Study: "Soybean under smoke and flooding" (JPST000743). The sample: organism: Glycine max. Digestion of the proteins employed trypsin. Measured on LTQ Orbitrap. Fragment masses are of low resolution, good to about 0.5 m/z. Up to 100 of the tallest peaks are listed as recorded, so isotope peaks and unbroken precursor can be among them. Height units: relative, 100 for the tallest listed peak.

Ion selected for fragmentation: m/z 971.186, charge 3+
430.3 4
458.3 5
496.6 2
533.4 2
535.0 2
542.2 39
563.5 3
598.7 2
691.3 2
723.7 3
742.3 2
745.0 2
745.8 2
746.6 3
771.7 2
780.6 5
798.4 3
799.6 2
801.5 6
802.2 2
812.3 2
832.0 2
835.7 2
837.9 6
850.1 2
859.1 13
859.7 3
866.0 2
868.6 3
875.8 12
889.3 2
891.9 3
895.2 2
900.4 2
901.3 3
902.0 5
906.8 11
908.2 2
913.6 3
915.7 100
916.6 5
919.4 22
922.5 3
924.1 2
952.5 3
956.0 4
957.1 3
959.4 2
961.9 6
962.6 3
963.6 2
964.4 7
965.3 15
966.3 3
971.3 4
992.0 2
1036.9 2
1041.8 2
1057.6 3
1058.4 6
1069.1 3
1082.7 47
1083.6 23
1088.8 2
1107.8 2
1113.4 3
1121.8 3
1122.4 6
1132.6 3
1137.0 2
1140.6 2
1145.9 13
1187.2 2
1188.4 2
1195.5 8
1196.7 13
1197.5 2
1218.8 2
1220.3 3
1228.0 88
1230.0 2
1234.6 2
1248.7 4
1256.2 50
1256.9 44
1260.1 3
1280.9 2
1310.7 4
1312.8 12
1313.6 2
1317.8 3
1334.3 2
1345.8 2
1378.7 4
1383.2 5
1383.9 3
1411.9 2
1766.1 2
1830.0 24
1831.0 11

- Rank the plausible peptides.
  GVMLGPDQPVILHMLDIPPAAESLNGVK 99%

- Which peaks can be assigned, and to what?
  b17^2 915.7 | y23^2 1228.0 | y24^2 1256.2 | y11 1082.7 | y11^2 542.2 | b17 1830.0 | y26^3 919.4 | parent-18^3 965.3 | b16^2 859.1 | y25^2 1312.8 | y25^3 875.8 | b17-18^2 906.8 | b17 isotope 1831.0 | y12 1195.5 | b15^2 801.5 | b5 458.3 | b27^2 1383.2 | y13 1310.7 | y21^2 1121.8 | b8 798.4 | y20^2 1057.6 | y7 746.6 | b14^2 745.0

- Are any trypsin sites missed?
  Count: 0.

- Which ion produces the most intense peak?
  The annotation at m/z 915.7 is b17^2, which stands for the first 17 residues (GVMLGPDQPVILHMLDI), charge 2+.